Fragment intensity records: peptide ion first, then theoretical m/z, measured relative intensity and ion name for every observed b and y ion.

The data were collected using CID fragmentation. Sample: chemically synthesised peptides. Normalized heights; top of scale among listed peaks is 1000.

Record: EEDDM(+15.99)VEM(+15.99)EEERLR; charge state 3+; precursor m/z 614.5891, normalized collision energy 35
'175.119' '8' "y1"
'222.656' '13' "y3²⁺"
'259.092' '10' "b2"
'287.177' '17' "y4²⁺"
'288.203' '21' "y2"
'351.698' '52' "y5²⁺"
'374.119' '4' "b3"
'416.220' '98' "y6²⁺"
'444.304' '9' "y3"
'489.737' '458' "y7²⁺"
'554.259' '1000' "y8²⁺"
'573.347' '14' "y4"
'603.793' '541' "y9²⁺"
'636.182' '4' "b5"
'677.310' '435' "y10²⁺"
'702.389' '14' "y5"
'734.824' '327' "y11²⁺"
'735.250' '327' "b6"
'777.782' '5' "b12²⁺"
'792.337' '433' "y12²⁺"
'831.432' '46' "y6"
'834.324' '6' "b13²⁺"
'856.859' '7' "y13²⁺"
'864.293' '3' "b7"
'1011.328' '1' "b8"
'1398.456' '1' "b11"

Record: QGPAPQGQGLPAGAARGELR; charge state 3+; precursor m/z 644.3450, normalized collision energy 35
'186.087' '1' "b2"
'209.126' '2' "y3²⁺"
'283.140' '8' "b3"
'288.203' '137' "y2"
'351.206' '2' "y6²⁺"
'354.177' '25' "b4"
'386.725' '4' "y7²⁺"
'415.236' '10' "y8²⁺"
'417.246' '1' "y3"
'450.754' '2' "y9²⁺"
'451.230' '17' "b5"
'474.267' '6' "y4"
'499.281' '153' "y10²⁺"
'555.823' '29' "y11²⁺"
'579.289' '12' "b6"
'584.333' '112' "y12²⁺"
'630.368' '9' "y5"
'636.310' '13' "b7"
'648.363' '2' "y13²⁺"
'676.873' '336' "y14²⁺"
'701.405' '1' "y6"
'740.903' '70' "y15²⁺"
'764.369' '4' "b8"
'772.442' '23' "y7"
'789.429' '1000' "y16²⁺"
'821.390' '2' "b9"
'822.416' '77' "b18²⁺"
'824.948' '39' "y17²⁺"
'829.464' '3' "y8"
'873.474' '142' "y18²⁺"
'900.501' '2' "y9"
'901.985' '7' "y19²⁺"
'934.474' '3' "b10"
'997.554' '1' "y10"
'1102.564' '1' "b12"
'1159.585' '1' "b13"
'1457.761' '1' "b16"

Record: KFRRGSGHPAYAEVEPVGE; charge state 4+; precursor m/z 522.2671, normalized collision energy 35
'148.060' '40' "y1"
'205.082' '816' "y2"
'216.640' '3' "b3²⁺"
'244.814' '16' "b6³⁺"
'276.171' '14' "b2"
'304.150' '26' "y3"
'309.507' '9' "b8³⁺"
'323.201' '3' "b5²⁺"
'341.858' '6' "b9³⁺"
'365.537' '52' "b10³⁺"
'366.717' '11' "b6²⁺"
'395.228' '9' "b7²⁺"
'401.203' '1000' "y4"
'419.892' '30' "b11³⁺"
'432.272' '13' "b3"
'443.571' '59' "b12³⁺"
'486.585' '126' "b13³⁺"
'512.283' '30' "b9²⁺"
'530.246' '41' "y5"
'547.802' '64' "b10²⁺"
'552.266' '31' "y16³⁺"
'594.973' '378' "b16³⁺"
'604.299' '44' "y17³⁺"
'627.995' '199' "b17³⁺"
'645.394' '31' "b5"
'649.307' '38' "y12²⁺"
'653.322' '125' "y18³⁺"
'664.852' '23' "b12²⁺"
'721.333' '5' "y14²⁺"
'729.373' '107' "b13²⁺"
'732.426' '19' "b6"
'749.844' '18' "y15²⁺"
'758.357' '7' "y7"
'778.908' '93' "b14²⁺"
'789.448' '10' "b7"
'827.895' '16' "y16²⁺"
'829.394' '41' "y8"
'843.429' '330' "b15²⁺"
'891.955' '8' "b16²⁺"
'926.507' '2' "b8"
'941.490' '1' "b17²⁺"
'979.479' '1' "y18²⁺"
'992.457' '4' "y9"
'1094.597' '1' "b10"
'1160.547' '1' "y11"

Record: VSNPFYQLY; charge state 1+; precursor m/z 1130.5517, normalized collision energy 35
'398.203' '3' "b4"
'423.224' '11' "y3"
'545.272' '26' "b5"
'586.287' '35' "y4"
'708.335' '159' "b6"
'733.356' '4' "y5"
'830.408' '592' "y6"
'836.394' '425' "b7"
'944.451' '150' "y7"
'949.478' '1000' "b8"
'1031.483' '6' "y8"

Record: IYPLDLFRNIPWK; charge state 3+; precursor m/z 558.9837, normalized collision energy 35
'167.100' '1' "y2²⁺"
'272.168' '1' "y4²⁺"
'277.155' '1000' "b2"
'333.192' '4' "y2"
'374.207' '12' "b3"
'407.240' '2' "y6²⁺"
'430.245' '23' "y3"
'480.774' '8' "y7²⁺"
'487.292' '11' "b4"
'509.790' '6' "b8²⁺"
'537.316' '68' "y8²⁺"
'566.811' '2' "b9²⁺"
'594.830' '41' "y9²⁺"
'602.318' '15' "b5"
'651.372' '61' "y10²⁺"
'657.372' '8' "y5"
'715.403' '3' "b6"
'764.919' '8' "b12²⁺"
'781.430' '234' "y12²⁺"
'813.473' '2' "y6"
'862.471' '1' "b7"
'1132.615' '1' "b9"
'1188.652' '1' "y9"
'1245.699' '1' "b10"

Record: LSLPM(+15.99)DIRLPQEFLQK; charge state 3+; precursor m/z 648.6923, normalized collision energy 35
'201.123' '8' "b2"
'268.166' '11' "y4²⁺"
'275.171' '2' "y2"
'314.207' '10' "b3"
'388.255' '6' "y3"
'411.260' '11' "b4"
'445.243' '14' "y7²⁺"
'471.758' '13' "b8²⁺"
'528.299' '20' "b9²⁺"
'535.324' '41' "y4"
'558.296' '40' "b5"
'579.835' '155' "y9²⁺"
'636.377' '378' "y10²⁺"
'664.366' '7' "y5"
'673.323' '61' "b6"
'693.891' '41' "y11²⁺"
'705.376' '11' "b12²⁺"
'767.408' '30' "y12²⁺"
'786.407' '16' "b7"
'792.425' '14' "y6"
'815.935' '1000' "y13²⁺"
'835.453' '10' "b14²⁺"
'872.477' '262' "y14²⁺"
'889.478' '25' "y7"
'899.482' '16' "b15²⁺"
'915.993' '187' "y15²⁺"
'942.508' '2' "b8"
'1002.562' '4' "y8"
'1055.592' '7' "b9"
'1158.663' '1' "y9"
'1271.747' '3' "y10"
'1409.746' '1' "b12"

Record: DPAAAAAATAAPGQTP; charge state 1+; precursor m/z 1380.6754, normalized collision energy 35
'426.198' '2' "b5"
'497.235' '9' "b6"
'499.251' '46' "y5"
'568.273' '25' "b7"
'570.288' '51' "y6"
'639.310' '69' "b8"
'641.325' '5' "y7"
'740.357' '76' "b9"
'742.373' '33' "y8"
'811.394' '101' "b10"
'813.410' '21' "y9"
'882.432' '1000' "b11"
'884.447' '29' "y10"
'955.484' '8' "y11"
'979.484' '19' "b12"
'1026.521' '2' "y12"
'1036.506' '7' "b13"
'1097.559' '3' "y13"
'1164.564' '185' "b14"
'1168.596' '1' "y14"
'1265.612' '729' "b15"
'1265.648' '729' "y15"

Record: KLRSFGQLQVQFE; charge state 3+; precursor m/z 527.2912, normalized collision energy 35
'148.060' '5' "y1"
'242.186' '15' "b2"
'243.163' '5' "b4²⁺"
'295.129' '417' "y2"
'345.208' '3' "b6²⁺"
'398.287' '12' "b3"
'409.238' '16' "b7²⁺"
'423.187' '49' "y3"
'465.780' '26' "b8²⁺"
'485.319' '11' "b4"
'522.256' '1' "y4"
'529.809' '7' "b9²⁺"
'579.343' '137' "b10²⁺"
'632.388' '4' "b5"
'643.372' '1000' "b11²⁺"
'650.314' '20' "y5"
'689.409' '6' "b6"
'716.907' '652' "b12²⁺"
'726.386' '27' "y12²⁺"
'763.398' '32' "y6"
'817.468' '4' "b7"
'891.457' '1' "y7"
'930.552' '3' "b8"
'948.479' '1' "y8"
'1058.611' '1' "b9"
'1095.547' '1' "y9"
'1157.679' '1' "b10"
'1182.579' '1' "y10"

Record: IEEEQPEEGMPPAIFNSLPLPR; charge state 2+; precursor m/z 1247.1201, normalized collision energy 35
'372.177' '4' "b3"
'385.256' '3' "y3"
'482.309' '75' "y4"
'501.219' '6' "b4"
'595.393' '22' "y5"
'629.278' '27' "b5"
'661.385' '18' "y12²⁺"
'682.425' '21' "y6"
'726.330' '7' "b6"
'755.416' '2' "y14²⁺"
'796.468' '39' "y7"
'855.373' '12' "b7"
'884.459' '2' "y16²⁺"
'932.985' '75' "y17²⁺"
'943.536' '119' "y8"
'984.416' '45' "b8"
'997.014' '28' "y18²⁺"
'1041.437' '34' "b9"
'1056.620' '63' "y9"
'1061.536' '19' "y19²⁺"
'1126.057' '10' "y20²⁺"
'1127.657' '13' "y10"
'1172.478' '510' "b10"
'1224.710' '42' "y11"
'1269.530' '7' "b11"
'1321.763' '1000' "y12"
'1366.583' '3' "b12"
'1437.620' '30' "b13"
'1452.803' '45' "y13"
'1509.825' '120' "y14"
'1550.704' '49' "b14"
'1638.867' '27' "y15"
'1697.773' '21' "b15"
'1767.910' '4' "y16"
'1811.816' '8' "b16"
'1864.963' '144' "y17"
'1898.848' '8' "b17"
'1993.021' '2' "y18"

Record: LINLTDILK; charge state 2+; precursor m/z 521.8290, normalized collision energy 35
'147.113' '1' "y1"
'227.175' '187' "b2"
'260.197' '11' "y2"
'295.181' '1' "y5²⁺"
'341.218' '78' "b3"
'373.281' '14' "y3"
'408.745' '24' "y7²⁺"
'454.302' '51' "b4"
'465.287' '21' "y8²⁺"
'488.308' '38' "y4"
'555.350' '14' "b5"
'589.356' '152' "y5"
'670.377' '12' "b6"
'702.440' '108' "y6"
'783.461' '13' "b7"
'816.483' '1000' "y7"
'896.545' '29' "b8"
'929.567' '21' "y8"

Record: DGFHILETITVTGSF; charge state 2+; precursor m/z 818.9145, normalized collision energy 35
'253.118' '128' "y2"
'310.140' '49' "y3"
'411.187' '485' "y4"
'510.256' '109' "y5"
'564.290' '88' "b10²⁺"
'611.304' '255' "y6"
'613.824' '86' "b11²⁺"
'664.348' '380' "b12²⁺"
'683.351' '388' "b6"
'692.859' '154' "b13²⁺"
'724.388' '117' "y7"
'736.375' '1000' "b14²⁺"
'761.401' '212' "y14²⁺"
'812.394' '104' "b7"
'825.435' '21' "y8"
'913.441' '137' "b8"
'954.478' '86' "y9"
'1026.526' '403' "b9"
'1067.562' '52' "y10"
'1127.573' '218' "b10"
'1180.646' '13' "y11"
'1226.642' '368' "b11"
'1317.705' '18' "y12"
'1327.689' '202' "b12"
'1384.711' '54' "b13"
'1471.743' '21' "b14"

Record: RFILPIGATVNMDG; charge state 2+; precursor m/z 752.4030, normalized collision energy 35
'304.177' '24' "b2"
'322.107' '52' "y3"
'399.255' '23' "b7²⁺"
'417.261' '163' "b3"
'436.150' '128' "y4"
'485.298' '34' "b9²⁺"
'530.345' '1000' "b4"
'535.218' '51' "y5"
'591.853' '229' "b11²⁺"
'627.398' '45' "b5"
'636.266' '318' "y6"
'657.374' '988' "b12²⁺"
'707.303' '195' "y7"
'714.887' '722' "b13²⁺"
'740.482' '216' "b6"
'764.324' '78' "y8"
'797.503' '59' "b7"
'868.540' '449' "b8"
'877.408' '20' "y9"
'969.588' '176' "b9"
'974.461' '841' "y10"
'1068.656' '417' "b10"
'1087.545' '211' "y11"
'1182.699' '107' "b11"
'1200.629' '13' "y12"
'1313.740' '20' "b12"
'1347.698' '4' "y13"

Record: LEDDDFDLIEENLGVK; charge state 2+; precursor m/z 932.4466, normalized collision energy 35
'303.203' '37' "y3"
'358.161' '21' "b3"
'416.287' '27' "y4"
'451.253' '2' "y8²⁺"
'473.188' '32' "b4"
'530.330' '111' "y5"
'565.309' '1' "y10²⁺"
'588.215' '99' "b5"
'659.372' '209' "y6"
'696.356' '8' "y12²⁺"
'735.283' '97' "b6"
'753.870' '13' "y13²⁺"
'788.415' '1000' "y7"
'811.383' '58' "y14²⁺"
'850.310' '189' "b7"
'875.905' '43' "y15²⁺"
'901.499' '622' "y8"
'963.394' '232' "b8"
'1014.583' '310' "y9"
'1076.478' '328' "b9"
'1129.610' '376' "y10"
'1205.521' '109' "b10"
'1276.678' '227' "y11"
'1334.563' '59' "b11"
'1391.705' '109' "y12"
'1448.606' '27' "b12"
'1506.732' '55' "y13"
'1561.690' '89' "b13"
'1618.712' '22' "b14"
'1621.759' '116' "y14"
'1717.780' '106' "b15"